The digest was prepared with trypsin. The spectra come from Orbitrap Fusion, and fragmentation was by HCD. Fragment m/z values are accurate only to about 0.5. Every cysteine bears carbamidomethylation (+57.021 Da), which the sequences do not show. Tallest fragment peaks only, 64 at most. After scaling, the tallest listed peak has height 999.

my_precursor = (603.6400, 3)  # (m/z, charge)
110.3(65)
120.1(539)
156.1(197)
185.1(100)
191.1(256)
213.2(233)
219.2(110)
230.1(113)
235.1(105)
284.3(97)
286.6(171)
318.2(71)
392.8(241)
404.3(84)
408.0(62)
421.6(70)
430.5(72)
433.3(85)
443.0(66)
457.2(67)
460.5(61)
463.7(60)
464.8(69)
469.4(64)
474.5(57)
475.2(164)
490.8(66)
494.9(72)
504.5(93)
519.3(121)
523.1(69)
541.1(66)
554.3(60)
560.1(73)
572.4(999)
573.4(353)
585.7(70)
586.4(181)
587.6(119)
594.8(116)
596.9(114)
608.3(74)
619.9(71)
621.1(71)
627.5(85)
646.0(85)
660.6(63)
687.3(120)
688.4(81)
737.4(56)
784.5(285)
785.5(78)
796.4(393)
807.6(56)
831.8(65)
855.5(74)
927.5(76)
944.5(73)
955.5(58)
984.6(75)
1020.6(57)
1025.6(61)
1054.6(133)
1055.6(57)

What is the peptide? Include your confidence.
FATQAVHAGAAPDPATGAR (99%)

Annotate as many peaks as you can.
120.1 = immonium F | 191.1 = a2 | 219.2 = b2 | 286.6 = y6++ | 392.8 = y8++ | 404.3 = y4 | 433.3 = b9-H2O++ | 457.2 = y5-H2O | 463.7 = y10++ | 475.2 = y5 | 504.5 = b11-H2O++ | 519.3 = b5 | 572.4 = y6 | 573.4 = y6 isotope | 646.0 = y14++ | 687.3 = y7 | 737.4 = b7-H2O | 784.5 = y8 | 785.5 = y8 isotope | 796.4 = y17++ | 855.5 = y9 | 1025.6 = b11 | 1054.6 = y12 | 1055.6 = y12 isotope

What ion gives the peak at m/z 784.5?
The signal at m/z 784.5 is annotated y8: the last 8 residues (PDPATGAR), charge 1+.

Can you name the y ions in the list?
y4, y5, y6, y7, y8, y9, y10, y12, y14 and y17.